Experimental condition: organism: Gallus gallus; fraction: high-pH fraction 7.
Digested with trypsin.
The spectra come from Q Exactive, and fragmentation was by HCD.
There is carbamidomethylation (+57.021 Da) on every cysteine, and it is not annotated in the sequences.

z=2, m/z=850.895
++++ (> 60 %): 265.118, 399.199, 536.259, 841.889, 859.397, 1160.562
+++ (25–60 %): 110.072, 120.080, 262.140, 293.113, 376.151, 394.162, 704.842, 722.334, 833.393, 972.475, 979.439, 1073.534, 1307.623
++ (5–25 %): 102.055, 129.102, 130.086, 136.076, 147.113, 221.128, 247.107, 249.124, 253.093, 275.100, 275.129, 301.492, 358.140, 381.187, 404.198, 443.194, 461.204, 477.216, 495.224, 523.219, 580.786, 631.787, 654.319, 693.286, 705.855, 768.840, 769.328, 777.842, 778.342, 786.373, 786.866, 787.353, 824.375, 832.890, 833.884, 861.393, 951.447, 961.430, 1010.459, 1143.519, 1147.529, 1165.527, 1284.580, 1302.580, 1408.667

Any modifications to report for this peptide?
Negative.

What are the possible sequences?
EYTFSTLHWHHDK, high, 99%

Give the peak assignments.
  265.118 a2
  399.199 y3
  841.889 precursor-18^2
  859.397 y6
  1160.562 y9
  536.259 y4
  376.151 b3-18
  722.334 y5
  293.113 b2
  262.140 y2
  110.072 imm H
  704.842 y11^2
  1073.534 y8
  120.080 imm F
  394.162 b3
  972.475 y7
  979.439 b8
  1307.623 y10
  136.076 imm Y
  1408.667 y11
  778.342 b12^2 M+1
  253.093 HD internal
  1302.580 b10
  654.319 y10^2
  777.842 b12^2
  523.219 b4-18
  221.128 TF-28 internal
  147.113 y1
  129.102 y1-18
  1165.527 b9
  1147.529 b9-18
  1284.580 b10-18
  580.786 y9^2
  249.124 TF internal
  786.373 y12^2
  961.430 b8-18
  824.375 b7-18
  102.055 a1
  275.100 b2-18
  1143.519 y9-17
  381.187 y3-18
  768.840 b12-18^2
  461.204 HWH internal
  130.086 y1-17

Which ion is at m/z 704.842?
For m/z 704.842, the assignment is y11^2: the last 11 residues (TFSTLHWHHDK), charge 2+.

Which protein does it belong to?
WD repeat domain 75 (WDR75, A0A8V0YHC2, Gallus gallus), residues 260 to 272; the same sequence is also encoded elsewhere (other genes: 1).